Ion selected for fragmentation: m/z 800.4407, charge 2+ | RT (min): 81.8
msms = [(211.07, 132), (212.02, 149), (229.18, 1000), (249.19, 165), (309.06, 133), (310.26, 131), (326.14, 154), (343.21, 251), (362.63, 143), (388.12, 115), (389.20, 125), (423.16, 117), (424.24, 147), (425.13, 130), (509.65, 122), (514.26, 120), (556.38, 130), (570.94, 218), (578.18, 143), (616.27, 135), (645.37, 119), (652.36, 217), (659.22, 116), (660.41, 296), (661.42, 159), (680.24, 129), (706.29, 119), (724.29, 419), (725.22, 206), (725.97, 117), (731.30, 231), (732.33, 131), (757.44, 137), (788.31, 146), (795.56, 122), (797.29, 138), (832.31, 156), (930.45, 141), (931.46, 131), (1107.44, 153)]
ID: TFASGNTLGVPLVNPL, 0.90
Formula: C73H118N18O22
Error: +0.0 ppm
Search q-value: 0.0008
Termini: one end was not made by the enzyme
Order taken from the database: T1-F2, A3-N6, T7-V10, P11-V13, P15-L16
Ions assigned:
211.07  y(2)-H2O
229.18  y(2)
249.19  b(2)
326.14  y(3)-NH3
343.21  y(3)
389.20  b(4)-H2O
424.24  y(4)-H2O
578.18  b(6)
652.36  y(6)
832.31  b(9)-NH3
930.45  b(10)-H2O

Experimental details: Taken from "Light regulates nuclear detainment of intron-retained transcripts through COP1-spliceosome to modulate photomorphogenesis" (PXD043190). The specimen is from Arabidopsis thaliana. Recorded for this sample: genotype: DCS5 overexpression (YFP tag); treatment: immunoprecipitation bait DCS5 (YFP tag). The proteins were cleaved with trypsin. Fragmentation: HCD; instrument: Orbitrap Fusion. Fragments were measured at unit resolution, so match them within 0.5 m/z.